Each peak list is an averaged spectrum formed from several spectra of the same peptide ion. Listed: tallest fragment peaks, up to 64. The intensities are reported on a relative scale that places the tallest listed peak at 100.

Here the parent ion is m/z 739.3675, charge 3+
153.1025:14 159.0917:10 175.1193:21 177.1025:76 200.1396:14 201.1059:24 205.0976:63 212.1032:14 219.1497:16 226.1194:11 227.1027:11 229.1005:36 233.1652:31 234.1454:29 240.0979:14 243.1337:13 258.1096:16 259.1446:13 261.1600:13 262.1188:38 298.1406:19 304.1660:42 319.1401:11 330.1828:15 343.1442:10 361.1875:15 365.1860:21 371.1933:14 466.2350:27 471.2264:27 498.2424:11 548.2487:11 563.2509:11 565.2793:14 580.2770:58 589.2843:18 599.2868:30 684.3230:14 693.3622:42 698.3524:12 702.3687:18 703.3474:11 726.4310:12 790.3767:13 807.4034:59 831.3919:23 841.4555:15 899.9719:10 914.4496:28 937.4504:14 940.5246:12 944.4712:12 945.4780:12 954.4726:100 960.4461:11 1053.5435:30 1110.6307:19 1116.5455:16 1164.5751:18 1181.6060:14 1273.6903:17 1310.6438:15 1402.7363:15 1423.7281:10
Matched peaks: 177.10 a2; 201.11 int PM-CO; 205.10 b2; 212.10 int NP; 229.10 int PM; 234.15 y2; 240.10 int EQ-H2O; 243.13 int LE; 258.11 int EQ; 262.12 int FN; 304.17 b3; 343.14 int NPM; 361.19 int VFN; 365.19 y3; 371.19 int LEQ; 466.24 y4; 471.23 int PMLE; 548.25 b5-NH3; 563.25 y5-NH3; 565.28 b5; 580.28 y5; 599.29 int PMLEQ; 693.36 y6; 698.35 int PMLEQV; 790.38 y7-NH3; 807.40 y7; 937.45 y8-NH3; 954.47 y8; 1053.54 y9; 1164.58 y10-NH3; 1181.61 y10; 1310.64 y11; 1423.73 y12
Assignment: GFVFNPMLEQVFNINTMSK
Match confidence: 99%
Mods: none; Chemical formula: C101H154N24O28S2; Share of listed intensity explained: 66%; Bond coverage: 14 of 18; Source protein: Probable D,D-dipeptide-binding periplasmic protein DdpA (ddpA, P76128); Residues: 498-516; Residues the ladder does not order: G1-F2, F4-N5, P6-M7, S18-K19

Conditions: Organism: Escherichia coli. The peptide ions were fragmented by HCD.